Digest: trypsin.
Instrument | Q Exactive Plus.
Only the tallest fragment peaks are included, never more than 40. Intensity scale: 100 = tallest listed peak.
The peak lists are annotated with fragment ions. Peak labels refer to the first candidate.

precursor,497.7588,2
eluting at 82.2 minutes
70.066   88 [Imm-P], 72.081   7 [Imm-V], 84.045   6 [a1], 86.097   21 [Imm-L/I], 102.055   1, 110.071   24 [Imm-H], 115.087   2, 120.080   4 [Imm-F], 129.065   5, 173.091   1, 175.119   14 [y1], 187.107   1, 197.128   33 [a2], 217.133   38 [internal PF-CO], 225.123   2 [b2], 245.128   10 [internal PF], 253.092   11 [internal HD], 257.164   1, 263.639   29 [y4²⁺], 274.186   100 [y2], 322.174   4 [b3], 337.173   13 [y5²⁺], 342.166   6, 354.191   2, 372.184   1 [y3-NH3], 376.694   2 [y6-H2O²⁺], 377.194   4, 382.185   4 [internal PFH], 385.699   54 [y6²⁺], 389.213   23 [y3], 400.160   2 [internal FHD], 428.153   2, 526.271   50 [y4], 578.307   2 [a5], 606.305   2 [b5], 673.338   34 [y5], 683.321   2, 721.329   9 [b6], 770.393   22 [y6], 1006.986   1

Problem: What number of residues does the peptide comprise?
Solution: The peptide has 8 residues.

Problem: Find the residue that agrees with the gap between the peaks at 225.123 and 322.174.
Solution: gap=97.051; residue=proline (P); residue mass=97.053

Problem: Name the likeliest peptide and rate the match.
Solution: (pyro)-QIPFHDVR - 99%

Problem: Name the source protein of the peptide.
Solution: Fragile X messenger ribonucleoprotein 1 (Fmr1, P35922), residues 41 to 48.

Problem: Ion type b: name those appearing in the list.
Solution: b2, b3, b5 and b6.

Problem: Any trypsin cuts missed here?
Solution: There are none.

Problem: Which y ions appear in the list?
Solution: y1, y2, y3, y4, y5 and y6.